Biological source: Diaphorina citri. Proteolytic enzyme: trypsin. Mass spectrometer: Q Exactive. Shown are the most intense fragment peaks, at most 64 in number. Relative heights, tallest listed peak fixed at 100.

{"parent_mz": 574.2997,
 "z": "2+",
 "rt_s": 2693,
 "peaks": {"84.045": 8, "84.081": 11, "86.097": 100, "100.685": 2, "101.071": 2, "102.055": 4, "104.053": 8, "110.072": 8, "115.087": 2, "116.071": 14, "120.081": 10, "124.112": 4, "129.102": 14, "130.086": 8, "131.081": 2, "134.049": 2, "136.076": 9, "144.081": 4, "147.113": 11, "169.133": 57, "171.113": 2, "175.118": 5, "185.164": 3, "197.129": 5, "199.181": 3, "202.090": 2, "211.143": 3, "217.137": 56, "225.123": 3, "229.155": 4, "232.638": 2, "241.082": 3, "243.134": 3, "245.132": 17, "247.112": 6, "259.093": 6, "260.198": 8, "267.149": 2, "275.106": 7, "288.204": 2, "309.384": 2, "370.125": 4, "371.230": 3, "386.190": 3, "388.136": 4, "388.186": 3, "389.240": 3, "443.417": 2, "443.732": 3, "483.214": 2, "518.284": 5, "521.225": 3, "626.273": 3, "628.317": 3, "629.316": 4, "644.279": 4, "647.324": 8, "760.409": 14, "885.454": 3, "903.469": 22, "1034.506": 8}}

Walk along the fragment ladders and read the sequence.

With a charge of 2+, the precursor at m/z 574.2997 amounts to 1146.585 Da as a neutral molecule.

From the C-terminus, the y series, with water plus one proton (19.018) as its origin:
y1 147.113: +128.095 = K
y2 260.198: +113.085 = L/I
y3 389.240: +129.042 = E
y4 518.284: +129.044 = E
y5 647.324: +129.040 = E
y6 760.409: +113.085 = L/I
y7 903.469: +143.060 = E(+14.02)
y8 1034.506: +131.037 = M
Delta (MH+ - last y): 113.09 = L/I

The b ions, taken from the N-terminus, build up from a proton (1.007):
b2 245.132: +244.125 = a gap consistent with F + P, or L/I + M
b3 388.186: +143.054 = E(+14.02)

Sequence matched: IME[+14.0157]LEEELK (theoretical mass 1146.584 Da). The mass differences alone cannot distinguish L from I.

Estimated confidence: 0.90
Fragment annotation: 86.097 [Imm-L/I]; 217.137 [a2]; 903.469 [y7]; 245.132 [b2]; 129.102 [y1-H2O]; 760.409 [y6]; 84.081 [Imm-K-NH3]; 147.113 [y1]; 260.198 [y2]; 104.053 [Imm-M]; 1034.506 [y8]; 647.324 [y5]; 84.045 [Imm-E-H2O]; 130.086 [y1-NH3]; 275.106 [internal-ME[+14.0157]]; 259.093 [internal-EE]; 247.112 [internal-ME[+14.0157]-CO]; 518.284 [y4]; 629.316 [y5-H2O]; 370.125 [internal-EEE-H2O]; 102.055 [Imm-E]; 388.136 [internal-EEE]; 388.186 [b3]; 371.230 [y3-H2O]; 885.454 [y7-H2O]; 389.240 [y3]; 386.190 [internal-E[+14.0157]LE]; 225.123 [internal-LE-H2O]; 241.082 [internal-EE-H2O]; 243.134 [internal-LE]